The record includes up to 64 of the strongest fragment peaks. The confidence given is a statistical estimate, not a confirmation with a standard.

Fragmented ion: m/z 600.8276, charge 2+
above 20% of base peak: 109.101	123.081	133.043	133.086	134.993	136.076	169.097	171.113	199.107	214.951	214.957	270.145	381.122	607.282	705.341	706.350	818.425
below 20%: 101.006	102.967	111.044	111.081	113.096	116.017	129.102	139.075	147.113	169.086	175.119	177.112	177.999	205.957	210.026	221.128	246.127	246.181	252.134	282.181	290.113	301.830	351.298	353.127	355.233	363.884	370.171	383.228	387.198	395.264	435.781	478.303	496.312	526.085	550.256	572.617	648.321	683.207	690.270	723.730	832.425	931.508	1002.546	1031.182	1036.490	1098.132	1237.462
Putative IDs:
1. TPAIIGSAEDVK (99%)
Modifications: none; Formula: C52H89N13O19; Calculated monoisotopic mass: 1199.6398 Da; Error: +0.7 ppm; Intensity explained: 37%; Bonds covered: 7 of 11; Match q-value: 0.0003; Protein: Fructose-1,6-bisphosphatase class 1 (fbp, P74324); Residues: 321-332; Measured neutral mass: 1199.641 Da
Annotation: 818.425: y8, 270.145: b3, 705.341: y7, 199.107: b2, 171.113: a2, 931.508: y9, 383.228: b4, 246.181: y2, 147.113: y1, 129.102: y1-H2O, 355.233: a4, 1002.546: y10, 282.181: internal-PAI, 252.134: b3-H2O, 478.303: b5-H2O, 496.312: b5, 648.321: y6, 395.264: internal-PAII

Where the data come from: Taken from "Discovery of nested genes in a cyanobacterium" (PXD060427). Species: Synechocystis sp. PCC 6803. Sample details: strain: PCC 6803; material: cells; genotype: wild type with plasmid pVZ322S expressing Slr1079-3xFLAG; treatment: bait: Slr1079-3xFLAG; time: 24 h after rhamnose induction; medium: CD medium (high-density cultivation); extract: anti-FLAG co-immunoprecipitation eluate. Peptides were produced with trypsin as the protease. MS used: Q Exactive HF. The peak lists were processed by MaxQuant, which moves fragments of known charge to their 1+ m/z.